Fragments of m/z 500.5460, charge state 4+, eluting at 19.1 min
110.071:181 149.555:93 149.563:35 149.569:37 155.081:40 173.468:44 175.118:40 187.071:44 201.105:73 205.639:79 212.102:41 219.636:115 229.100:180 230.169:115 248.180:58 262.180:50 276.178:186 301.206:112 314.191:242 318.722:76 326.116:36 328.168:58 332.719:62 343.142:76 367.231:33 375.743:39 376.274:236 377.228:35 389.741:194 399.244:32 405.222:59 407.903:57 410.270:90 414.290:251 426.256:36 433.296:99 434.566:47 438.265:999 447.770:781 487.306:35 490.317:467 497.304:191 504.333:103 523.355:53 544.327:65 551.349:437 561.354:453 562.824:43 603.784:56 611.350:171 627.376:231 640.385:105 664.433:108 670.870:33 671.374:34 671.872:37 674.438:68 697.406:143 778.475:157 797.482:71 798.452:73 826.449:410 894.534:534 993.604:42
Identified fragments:
mz,ion
376.274,y1 +K(+229.16)
433.296,y2 +G
490.317,y3 +G
627.376,y4 +H
314.191,y4^2+
797.482,y6 +GL
399.244,y6^2+
894.534,y7 +P
447.770,y7^2+
993.604,y8 +V
497.304,y8^2+
562.824,y9^2+ +M
611.350,y10^2+ +P
407.903,y10^3+
301.206,b1 +(+229.16)-A
438.265,b2 +H
219.636,b2^2+
551.349,b3 +L
276.178,b3^2+
664.433,b4 +L
332.719,b4^2+
778.475,b5 +N
389.741,b5^2+
410.270,a2
523.355,a3
155.081,int. PG
201.105,int. PM-CO
212.102,int. NP
229.100,int. PM
328.168,int. PMV
343.142,int. NPM
367.231,int. VPGL
405.222,int. PGLH
110.071,H immonium
230.169,intact tag
Proposed peptide: (+229.16)-AHLLNPMVPGLHGGK(+229.16)
Reliability: 0.99
PTMs: a TMT 6/10/11-plex tag on the N-terminus and a TMT 6/10/11-plex tag on K15
Elemental formula: C85[13C]8H153N23[15N]2O21S
Calculated mass: 1998.1603 Da
Mass error: -2.7 ppm
Intensity explained: 72%
Bond coverage: 13 of 14
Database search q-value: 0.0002
From protein: Tyrosine--tRNA ligase (CTHT_0045260, G0S9B8)
Taxon: Chaetomium thermophilum
Measured neutral mass: 1998.155 Da

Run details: The sample material stems from Thermochaetoides thermophila. Sample conditions: strain: CGMCC 3.17990; material: mycelium; medium: CCM medium; time: 3 days growth; temperature: 30, 50 and 55 °C mixed in one TMT set; fraction: 14. Protease: trypsin. Instrument = Q Exactive Plus; fragmentation = HCD.